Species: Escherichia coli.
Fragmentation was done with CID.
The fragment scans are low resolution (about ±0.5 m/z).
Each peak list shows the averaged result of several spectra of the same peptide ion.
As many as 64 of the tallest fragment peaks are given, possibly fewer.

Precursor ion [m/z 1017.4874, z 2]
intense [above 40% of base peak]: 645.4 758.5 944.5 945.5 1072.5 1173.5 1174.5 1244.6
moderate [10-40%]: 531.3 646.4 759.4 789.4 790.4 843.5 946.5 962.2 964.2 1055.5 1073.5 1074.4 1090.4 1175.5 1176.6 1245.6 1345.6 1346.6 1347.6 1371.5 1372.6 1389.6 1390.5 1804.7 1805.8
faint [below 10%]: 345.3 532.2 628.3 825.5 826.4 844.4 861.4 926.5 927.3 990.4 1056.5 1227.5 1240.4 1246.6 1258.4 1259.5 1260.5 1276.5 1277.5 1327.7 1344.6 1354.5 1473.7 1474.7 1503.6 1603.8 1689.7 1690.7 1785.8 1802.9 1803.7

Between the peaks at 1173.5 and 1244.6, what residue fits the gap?
Delta = 71.1; match: alanine (A) (residue mass 71.0).

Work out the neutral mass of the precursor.
First m/z − 1.00728, then × 2: 2032.960 Da.

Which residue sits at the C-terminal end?
Arginine (R)

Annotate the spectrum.
345.3: y3, 531.3: y4, 645.4: y5, 758.5: y6, 944.5: y7, 1072.5: y8, 1173.5: y9, 1244.6: y10, 1345.6: y11, 1473.7: y12, 1804.7: y15, 790.4: b7, 861.4: b8, 962.2: b9, 1090.4: b10, 1276.5: b11, 1389.6: b12, 1503.6: b13, 1689.7: b14, 1802.9: b15, 628.3: y5-17, 926.5: y7-18, 1055.5: y8-17, 1227.5: y10-17, 1327.7: y11-18, 843.5: b8-18, 1258.4: b11-18, 1371.5: b12-18, 1372.6: b12-17, 1785.8: b15-17, 532.2: y4 M+1, 646.4: y5 M+1, 759.4: y6 M+1, 945.5: y7 M+1, 1056.5: y8-17 M+1, 1073.5: y8 M+1, 1174.5: y9 M+1, 1245.6: y10 M+1, 1346.6: y11 M+1, 1390.5: b12 M+1, 1474.7: y12 M+1, 1690.7: b14 M+1, 1805.8: y15 M+1

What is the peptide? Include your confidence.
TQSDEQTATQWINWLGR (firm)